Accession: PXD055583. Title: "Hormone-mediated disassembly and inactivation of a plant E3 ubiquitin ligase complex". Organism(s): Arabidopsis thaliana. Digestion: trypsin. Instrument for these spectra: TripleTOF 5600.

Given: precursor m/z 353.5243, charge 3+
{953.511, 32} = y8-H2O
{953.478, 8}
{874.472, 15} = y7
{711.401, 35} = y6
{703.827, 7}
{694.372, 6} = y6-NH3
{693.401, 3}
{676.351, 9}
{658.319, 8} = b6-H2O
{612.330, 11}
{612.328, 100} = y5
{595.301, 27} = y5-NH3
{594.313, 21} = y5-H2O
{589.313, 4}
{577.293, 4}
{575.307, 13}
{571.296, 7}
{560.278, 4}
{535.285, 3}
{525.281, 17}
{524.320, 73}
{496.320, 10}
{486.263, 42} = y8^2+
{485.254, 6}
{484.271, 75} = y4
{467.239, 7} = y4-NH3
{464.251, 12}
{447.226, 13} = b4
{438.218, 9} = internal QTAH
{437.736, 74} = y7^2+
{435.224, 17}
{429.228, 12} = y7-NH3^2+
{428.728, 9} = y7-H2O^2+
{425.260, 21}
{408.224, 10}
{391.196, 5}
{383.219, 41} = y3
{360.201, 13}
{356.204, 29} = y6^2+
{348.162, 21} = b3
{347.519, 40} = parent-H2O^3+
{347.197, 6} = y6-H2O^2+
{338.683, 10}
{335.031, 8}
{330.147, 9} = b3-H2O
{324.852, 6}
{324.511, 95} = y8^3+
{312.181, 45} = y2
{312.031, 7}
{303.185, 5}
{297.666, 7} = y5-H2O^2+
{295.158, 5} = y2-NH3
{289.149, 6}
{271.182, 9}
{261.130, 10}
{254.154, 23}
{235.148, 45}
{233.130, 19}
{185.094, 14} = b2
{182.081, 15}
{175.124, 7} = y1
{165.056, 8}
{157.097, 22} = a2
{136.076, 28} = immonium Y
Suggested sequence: SPYVQTAHR [very strong]
PTMs: none | Monoisotopic mass: 1057.5305 Da | Matched intensity: 67% | Bond coverage: 8 of 8 | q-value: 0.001 | Protein match: Tubulin gamma-1 chain (TUBG1, P38557) | Protein's organism: Arabidopsis thaliana | Measured neutral mass: 1057.551 Da | Order not shown by the fragments: none